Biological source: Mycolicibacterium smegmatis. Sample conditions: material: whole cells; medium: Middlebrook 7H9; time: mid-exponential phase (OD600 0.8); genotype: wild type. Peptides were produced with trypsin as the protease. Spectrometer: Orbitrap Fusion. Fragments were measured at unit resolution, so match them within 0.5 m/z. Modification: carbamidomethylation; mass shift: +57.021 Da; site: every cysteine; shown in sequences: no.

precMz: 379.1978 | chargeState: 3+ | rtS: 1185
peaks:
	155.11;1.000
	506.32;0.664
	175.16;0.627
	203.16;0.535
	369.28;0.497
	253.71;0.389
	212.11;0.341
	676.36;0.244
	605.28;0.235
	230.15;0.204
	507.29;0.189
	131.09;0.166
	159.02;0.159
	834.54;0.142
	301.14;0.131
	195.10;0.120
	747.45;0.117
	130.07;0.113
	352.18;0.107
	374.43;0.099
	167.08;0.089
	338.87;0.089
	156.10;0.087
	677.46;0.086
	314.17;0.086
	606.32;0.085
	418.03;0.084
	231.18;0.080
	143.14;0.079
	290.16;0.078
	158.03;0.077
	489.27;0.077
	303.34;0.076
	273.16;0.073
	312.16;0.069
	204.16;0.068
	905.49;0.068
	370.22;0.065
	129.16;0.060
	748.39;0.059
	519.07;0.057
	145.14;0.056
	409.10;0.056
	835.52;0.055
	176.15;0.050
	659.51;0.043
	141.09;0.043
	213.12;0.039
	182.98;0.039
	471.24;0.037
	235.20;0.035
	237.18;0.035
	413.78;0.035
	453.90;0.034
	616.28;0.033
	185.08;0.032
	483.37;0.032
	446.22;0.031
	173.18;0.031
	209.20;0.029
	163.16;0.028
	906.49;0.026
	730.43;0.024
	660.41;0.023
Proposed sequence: VMASAAVHGHR
Posterior probability: 99%
Calculated monoisotopic mass: 1134.5716 Da
Matched intensity: 57%
Bond coverage: 9 of 10
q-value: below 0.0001
Order taken from the database: V1-M2
Peak annotations:
mz,ion
175.16,y1
312.16,y2
369.28,y3
506.32,y4
253.71,y4^2
605.28,y5
303.34,y5^2
676.36,y6
338.87,y6^2
747.45,y7
374.43,y7^2
834.54,y8
418.03,y8^2
905.49,y9
195.10,b4^2
352.18,y3-NH3
489.27,y4-NH3
730.43,y7-NH3
203.16,a2
370.22,y3+i
507.29,y4+i
606.32,y5+i
677.46,y6+i
748.39,y7+i
835.52,y8+i
906.49,y9+i